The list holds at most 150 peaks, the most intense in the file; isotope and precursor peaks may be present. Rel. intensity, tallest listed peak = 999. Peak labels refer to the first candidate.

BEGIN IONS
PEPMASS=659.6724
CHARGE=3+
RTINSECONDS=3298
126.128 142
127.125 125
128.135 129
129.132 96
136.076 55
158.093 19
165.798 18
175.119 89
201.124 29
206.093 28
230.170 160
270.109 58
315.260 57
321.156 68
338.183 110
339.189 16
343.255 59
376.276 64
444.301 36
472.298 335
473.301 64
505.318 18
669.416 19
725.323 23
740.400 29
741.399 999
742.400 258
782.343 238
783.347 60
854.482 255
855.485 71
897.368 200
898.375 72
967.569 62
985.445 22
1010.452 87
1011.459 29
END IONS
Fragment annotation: 175.119: y_1 +R | 338.183: y_2 +Y | 725.323: y_6 | 782.343: y_7 +G | 897.368: y_8 +D | 1010.452: y_9 +I | 343.255: b_1 +[TMT6plex]-L | 472.298: b_2 +E | 741.399: b_5 +PGD | 854.482: b_6 +I | 967.569: b_7 +I | 158.093: y_1-NH3 | 321.156: y_2-NH3 | 315.260: a_1 | 444.301: a_2 | 270.109: internal PGD | 136.076: imm Y | 230.170: cleaved tag | 126.128: tag reporter | 127.125: tag reporter | 128.135: tag reporter | 129.132: tag reporter | 339.189: y_2 13C | 473.301: b_2 13C | 742.400: b_5 13C | 783.347: y_7 13C | 855.485: b_6 13C | 898.375: y_8 13C | 1011.459: y_9 13C
Match: [TMT6plex]-LEPGDIIIDGGNSEYR (99%)
Modifications: a TMT 6/10/11-plex tag on the N-terminus; Chemical formula: C83[13C]4H138N21[15N]O30; Theoretical neutral mass: 1976.0054 Da; Explained intensity: 95%; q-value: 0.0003; Protein: 6-phosphogluconate dehydrogenase, decarboxylating (pgd, F1Q883); Taxon: Danio rerio; Observed mass: 1975.995 Da; Specificity: one end was not made by the enzyme; Order not fixed by the main ion series: P3-D5, G11-E14

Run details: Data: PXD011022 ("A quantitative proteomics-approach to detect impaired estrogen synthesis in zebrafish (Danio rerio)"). Species of origin: Danio rerio. Experimental condition: material: liver; time: 21 days exposure. Digestion protease: trypsin. Data acquired on Q Exactive.